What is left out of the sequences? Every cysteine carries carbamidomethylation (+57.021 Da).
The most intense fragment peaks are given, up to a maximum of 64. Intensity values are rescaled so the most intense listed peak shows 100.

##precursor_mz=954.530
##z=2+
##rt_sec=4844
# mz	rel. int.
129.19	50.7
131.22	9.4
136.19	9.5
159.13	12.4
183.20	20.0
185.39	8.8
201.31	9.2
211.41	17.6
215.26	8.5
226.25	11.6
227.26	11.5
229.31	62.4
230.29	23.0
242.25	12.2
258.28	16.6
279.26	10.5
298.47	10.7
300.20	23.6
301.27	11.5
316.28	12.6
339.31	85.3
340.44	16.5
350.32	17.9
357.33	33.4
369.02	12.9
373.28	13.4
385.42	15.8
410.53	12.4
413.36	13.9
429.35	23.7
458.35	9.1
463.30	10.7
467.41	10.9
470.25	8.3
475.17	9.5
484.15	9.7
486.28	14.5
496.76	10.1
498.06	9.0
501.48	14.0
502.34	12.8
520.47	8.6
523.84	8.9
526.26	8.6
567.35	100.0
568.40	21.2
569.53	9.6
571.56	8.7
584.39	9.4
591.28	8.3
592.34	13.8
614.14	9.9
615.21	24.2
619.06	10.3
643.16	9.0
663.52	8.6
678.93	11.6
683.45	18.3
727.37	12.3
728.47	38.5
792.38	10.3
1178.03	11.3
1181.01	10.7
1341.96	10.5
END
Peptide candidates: {"IGEWELIQESGVPLKPL": "99%"}
PTMs: none
Theoretical neutral mass: 1907.0404 Da
Bond coverage: 8 of 16
From protein: Ubiquitin carboxyl-terminal hydrolase 5 (Usp5, P56399)
Taxon: Mus musculus
Neutral mass: 1907.045 Da
Cleavage: one end was not made by the enzyme
Annotation: 229.31 is y2, 357.33 is y3, 470.25 is y4, 567.35 is y5, 300.20 is b3, 486.28 is b4, 615.21 is b5, 728.47 is b6, 339.31 is y3-H2O, 458.35 is a4, 159.13 is Imm-W, 568.40 is y5 iso1

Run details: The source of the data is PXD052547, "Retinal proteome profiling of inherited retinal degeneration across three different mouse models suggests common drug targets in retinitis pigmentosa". The sample originates from Mus musculus. Sample details: material: retina; genotype: RhoP23H/WT heterozygous; health: retinitis pigmentosa model (autosomal dominant). Enzyme: trypsin. Acquisition: HCD on Orbitrap Fusion Lumos. The fragment scans are low resolution (about ±0.5 m/z).